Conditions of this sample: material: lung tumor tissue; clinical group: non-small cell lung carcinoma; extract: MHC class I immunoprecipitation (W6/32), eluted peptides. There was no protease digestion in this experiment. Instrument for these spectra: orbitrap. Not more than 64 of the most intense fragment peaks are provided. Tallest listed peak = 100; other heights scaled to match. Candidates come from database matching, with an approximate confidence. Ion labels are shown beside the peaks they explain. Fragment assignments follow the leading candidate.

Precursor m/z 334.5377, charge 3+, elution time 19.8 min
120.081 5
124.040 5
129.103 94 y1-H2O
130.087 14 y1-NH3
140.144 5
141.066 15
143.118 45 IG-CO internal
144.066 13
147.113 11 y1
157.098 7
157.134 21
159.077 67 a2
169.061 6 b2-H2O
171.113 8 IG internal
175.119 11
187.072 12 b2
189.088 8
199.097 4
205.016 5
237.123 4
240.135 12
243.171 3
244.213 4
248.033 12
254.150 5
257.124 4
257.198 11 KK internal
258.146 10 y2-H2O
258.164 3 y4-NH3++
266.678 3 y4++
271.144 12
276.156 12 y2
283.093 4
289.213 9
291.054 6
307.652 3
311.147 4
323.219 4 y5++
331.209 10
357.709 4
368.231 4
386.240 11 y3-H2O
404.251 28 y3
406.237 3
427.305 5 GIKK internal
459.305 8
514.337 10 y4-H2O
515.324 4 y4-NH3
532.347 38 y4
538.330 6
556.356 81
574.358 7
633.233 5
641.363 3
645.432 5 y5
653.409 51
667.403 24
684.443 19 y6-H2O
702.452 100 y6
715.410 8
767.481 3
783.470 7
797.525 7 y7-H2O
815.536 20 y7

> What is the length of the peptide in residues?
9 residues in total.

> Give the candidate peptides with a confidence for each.
- DAIGIKKEK [0.99]

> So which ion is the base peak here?
Identity of m/z 702.452: y6 - the last 6 residues (GIKKEK), charge 1+.

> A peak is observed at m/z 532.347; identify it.
The signal at m/z 532.347 corresponds to y4, namely the last 4 residues (KKEK), charge 1+.